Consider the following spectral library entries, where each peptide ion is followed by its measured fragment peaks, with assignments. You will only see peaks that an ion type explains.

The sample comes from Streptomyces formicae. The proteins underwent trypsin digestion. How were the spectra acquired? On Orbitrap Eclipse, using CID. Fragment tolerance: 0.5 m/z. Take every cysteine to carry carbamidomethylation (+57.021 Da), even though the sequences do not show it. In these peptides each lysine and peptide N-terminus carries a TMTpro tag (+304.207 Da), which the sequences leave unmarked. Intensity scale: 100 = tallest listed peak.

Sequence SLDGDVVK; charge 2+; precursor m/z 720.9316
392.4/10 b1,
451.3/56 y1,
550.4/29 y2,
620.4/100 b3,
649.5/70 y3,
711.9/63 precursor-H2O++,
792.4/78 b5,
821.6/80 y5,
822.4/10 y5 M+1,
891.4/23 b6,
936.5/20 y6,
990.5/49 b7,
991.5/10 b7 M+1,
1049.6/15 y7
Chance of being right: 0.99

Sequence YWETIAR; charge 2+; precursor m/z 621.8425
440.2/14 a1,
460.2/80 y4,
468.3/33 b1,
612.8/100 precursor-H2O++,
654.4/19 b2,
755.4/14 a3,
775.4/46 y6,
783.4/91 b3,
866.4/17 b4-H2O,
884.4/43 b4,
997.4/34 b5,
1068.5/72 b6,
1069.5/19 b6 M+1
Chance of being right: 0.99

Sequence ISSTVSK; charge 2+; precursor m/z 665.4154
390.3/17 a1,
418.3/65 b1,
451.3/25 y1,
505.4/17 b2,
538.4/43 y2,
592.4/14 b3,
637.5/21 y3,
656.5/46 precursor-H2O++,
693.5/12 b4,
738.5/12 y4,
774.5/12 b5-H2O,
792.5/28 b5,
825.5/20 y5,
879.6/17 b6,
912.6/100 y6
Chance of being right: 0.99

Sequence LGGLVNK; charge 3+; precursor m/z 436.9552
283.1/11 y2++,
323.2/7 b4++,
332.7/15 y3++,
372.8/100 b5++,
451.3/15 y1,
547.4/2 y2-H2O,
565.4/89 y2,
566.3/13 y2 M+1,
645.4/50 b4,
744.5/7 b5
Chance of being right: 0.99

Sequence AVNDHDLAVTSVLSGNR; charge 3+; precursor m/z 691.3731
346.2/11 y3,
433.2/22 y4,
478.7/87 b6++,
535.3/61 b7++,
546.3/29 y5,
547.3/12 y5 M+1,
570.8/100 b8++,
620.8/63 b9++,
645.3/16 y6,
670.9/22 b10++,
704.4/17 b4,
732.5/28 y7,
754.9/21 b12-H2O++,
820.9/18 b13++,
833.4/76 y8,
834.4/47 y8 M+1,
864.4/13 b14++,
932.5/41 y9,
1003.5/33 y10,
1116.7/20 y11
Chance of being right: 0.99